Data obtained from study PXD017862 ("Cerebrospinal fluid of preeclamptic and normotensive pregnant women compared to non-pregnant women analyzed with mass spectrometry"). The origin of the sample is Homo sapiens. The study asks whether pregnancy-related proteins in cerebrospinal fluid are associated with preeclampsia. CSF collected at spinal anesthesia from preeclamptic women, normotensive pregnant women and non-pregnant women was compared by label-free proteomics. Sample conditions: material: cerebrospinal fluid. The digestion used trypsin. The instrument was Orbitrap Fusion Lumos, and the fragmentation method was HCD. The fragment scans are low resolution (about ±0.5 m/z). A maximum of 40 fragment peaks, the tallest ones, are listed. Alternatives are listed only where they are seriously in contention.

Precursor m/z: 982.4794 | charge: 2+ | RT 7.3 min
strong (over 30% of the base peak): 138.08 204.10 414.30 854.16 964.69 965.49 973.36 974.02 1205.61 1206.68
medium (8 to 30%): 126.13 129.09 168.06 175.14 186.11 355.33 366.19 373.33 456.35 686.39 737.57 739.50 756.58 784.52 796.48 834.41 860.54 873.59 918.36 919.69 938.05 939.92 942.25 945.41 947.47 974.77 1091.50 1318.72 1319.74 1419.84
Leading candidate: EKDTATLNCQSSGSKPAAR
Assignment confidence: secure, 99%
Other contenders: none in contention
Calculated mass: 1962.9429 Da
Mass error: +0.7 ppm
Matched intensity: 43%
Backbone bonds with an ion: 10 of 18
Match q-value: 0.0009
Observed mass: 1962.944 Da
Peak labels: prec-H2O²⁺ = 973.36; y12 = 1205.61; y4 = 414.30; y17²⁺ = 854.16; y12 iso1 = 1206.68; y14 = 1419.84; y11 = 1091.50; y13 = 1318.72; b8 = 873.59; b3-H2O = 355.33; y9 = 860.54; y16²⁺ = 796.48; y1 = 175.14; y13 iso1 = 1319.74; b3 = 373.33; b4-H2O = 456.35; y7 = 686.39